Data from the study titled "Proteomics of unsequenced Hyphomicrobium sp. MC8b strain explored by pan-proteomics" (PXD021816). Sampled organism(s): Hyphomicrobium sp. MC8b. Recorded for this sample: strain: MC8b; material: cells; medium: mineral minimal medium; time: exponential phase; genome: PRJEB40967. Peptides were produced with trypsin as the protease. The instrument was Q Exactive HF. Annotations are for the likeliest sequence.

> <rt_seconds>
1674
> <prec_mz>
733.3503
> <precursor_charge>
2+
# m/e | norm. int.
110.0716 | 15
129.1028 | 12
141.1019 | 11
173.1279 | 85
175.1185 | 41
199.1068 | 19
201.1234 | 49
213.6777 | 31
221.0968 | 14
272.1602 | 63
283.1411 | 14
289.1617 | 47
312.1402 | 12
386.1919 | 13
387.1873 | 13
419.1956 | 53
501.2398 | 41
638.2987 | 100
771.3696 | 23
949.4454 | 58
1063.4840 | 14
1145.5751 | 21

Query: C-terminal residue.
R = arginine.

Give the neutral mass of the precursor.
Evaluating 2 × (m/z − 1.00728) gives 1464.686 Da.

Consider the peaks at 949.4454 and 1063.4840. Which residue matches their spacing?
The step is 114.0386; asparagine (N) has residue mass 114.0429 and matches it.

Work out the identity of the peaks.
y1: 175.12
y3: 289.16
y5: 501.24
y6: 638.30
y9: 949.45
y10: 1063.48
b2: 201.12
b3: 272.16
a2: 173.13
imm. H: 110.07

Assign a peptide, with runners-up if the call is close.
SIAMNPVDHPN(deam)GGR - 99%